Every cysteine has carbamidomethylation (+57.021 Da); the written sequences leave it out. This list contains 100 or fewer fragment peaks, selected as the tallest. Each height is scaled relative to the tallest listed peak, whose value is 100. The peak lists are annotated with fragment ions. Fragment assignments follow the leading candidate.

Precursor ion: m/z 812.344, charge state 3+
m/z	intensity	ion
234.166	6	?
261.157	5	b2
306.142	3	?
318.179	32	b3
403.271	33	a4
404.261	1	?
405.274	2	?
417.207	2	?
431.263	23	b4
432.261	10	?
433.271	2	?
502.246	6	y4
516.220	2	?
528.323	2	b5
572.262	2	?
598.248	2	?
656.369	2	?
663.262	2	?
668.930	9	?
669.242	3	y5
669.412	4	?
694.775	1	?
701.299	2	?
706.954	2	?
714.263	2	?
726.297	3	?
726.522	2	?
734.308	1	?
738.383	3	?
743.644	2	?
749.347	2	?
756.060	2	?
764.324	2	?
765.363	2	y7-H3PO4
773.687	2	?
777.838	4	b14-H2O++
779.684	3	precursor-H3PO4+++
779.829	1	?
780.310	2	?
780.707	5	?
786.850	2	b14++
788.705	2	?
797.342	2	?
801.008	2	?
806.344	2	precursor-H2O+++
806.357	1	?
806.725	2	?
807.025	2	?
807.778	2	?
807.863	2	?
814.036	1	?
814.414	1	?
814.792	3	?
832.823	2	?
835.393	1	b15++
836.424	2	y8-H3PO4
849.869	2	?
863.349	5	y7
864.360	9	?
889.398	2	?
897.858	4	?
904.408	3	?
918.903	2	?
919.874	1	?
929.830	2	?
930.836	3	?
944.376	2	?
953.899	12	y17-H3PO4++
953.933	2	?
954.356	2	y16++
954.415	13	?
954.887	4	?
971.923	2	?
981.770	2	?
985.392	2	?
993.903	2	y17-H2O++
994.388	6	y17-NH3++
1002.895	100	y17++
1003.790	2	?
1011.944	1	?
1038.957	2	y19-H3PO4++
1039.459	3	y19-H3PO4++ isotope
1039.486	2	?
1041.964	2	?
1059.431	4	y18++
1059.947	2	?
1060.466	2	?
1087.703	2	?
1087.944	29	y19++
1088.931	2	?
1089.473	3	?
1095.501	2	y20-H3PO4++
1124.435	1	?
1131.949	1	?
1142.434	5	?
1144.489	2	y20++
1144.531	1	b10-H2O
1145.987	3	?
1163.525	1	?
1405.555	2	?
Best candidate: FLGIPDENFEDHSAPPS[Phospho]PEEK
Assignment confidence: 0.98
Competing matches: none
Modified residues: phosphorylation on S17
Calculated mass: 2434.0366 Da
Protein: Mitogen-activated protein kinase kinase kinase 5 (MAP3K5, Q99683)
Taxon: Homo sapiens
Peptide ends: one end was not made by the enzyme
Order not shown by the fragments: D6-A14, P18-K21

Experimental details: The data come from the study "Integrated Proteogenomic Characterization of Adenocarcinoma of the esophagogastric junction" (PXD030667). Species sampled: Homo sapiens. Cleavage enzyme: trypsin. Data acquired on autoflex.